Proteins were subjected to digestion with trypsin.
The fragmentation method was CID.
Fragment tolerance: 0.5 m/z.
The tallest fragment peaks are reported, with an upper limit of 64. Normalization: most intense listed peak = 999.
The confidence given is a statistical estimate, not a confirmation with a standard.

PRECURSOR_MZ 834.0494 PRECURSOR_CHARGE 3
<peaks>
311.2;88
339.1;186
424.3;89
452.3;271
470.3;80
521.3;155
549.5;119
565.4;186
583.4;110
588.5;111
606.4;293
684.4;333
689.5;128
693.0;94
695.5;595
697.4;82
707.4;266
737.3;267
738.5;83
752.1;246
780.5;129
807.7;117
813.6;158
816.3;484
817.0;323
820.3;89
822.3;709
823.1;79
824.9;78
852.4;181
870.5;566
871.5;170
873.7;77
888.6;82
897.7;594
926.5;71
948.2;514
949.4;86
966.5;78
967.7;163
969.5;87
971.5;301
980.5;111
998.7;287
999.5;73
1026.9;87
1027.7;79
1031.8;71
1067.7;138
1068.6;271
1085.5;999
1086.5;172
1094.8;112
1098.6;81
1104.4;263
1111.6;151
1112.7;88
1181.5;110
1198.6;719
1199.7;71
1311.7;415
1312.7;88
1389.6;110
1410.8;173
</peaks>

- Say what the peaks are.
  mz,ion
606.4,y6
689.5,y7-18
693.0,y12-18^2+
695.5,b11^2+
707.4,y7
737.3,b6
738.5,b6 13C
752.1,b12^2+
816.3,b13^2+
820.3,b7-18
852.4,y8-18
870.5,y8
871.5,y8 13C
888.6,b14-18^2+
897.7,b14^2+
948.2,b15^2+
967.7,y17^2+ or b16-18^2+
969.5,b8
980.5,y9-18
998.7,y9
999.5,y9 13C
1026.9,b17^2+
1031.8,y18^2+
1068.6,b18-18^2+
1098.6,b9
1111.6,y10
1112.7,y10 13C
1389.6,b11

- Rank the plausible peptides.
  M[+15.9949]QYQGLTMEQYLQYTGTTAEK (95%)

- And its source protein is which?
  Trigger factor (tig, A0A1M6FL79, Butyrivibrio fibrisolvens), residues 323 to 343.

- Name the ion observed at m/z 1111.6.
  For m/z 1111.6, the assignment is y10: the last 10 residues (LQYTGTTAEK), charge 1+.

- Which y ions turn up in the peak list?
  y6, y7, y8, y9, y10 and y18.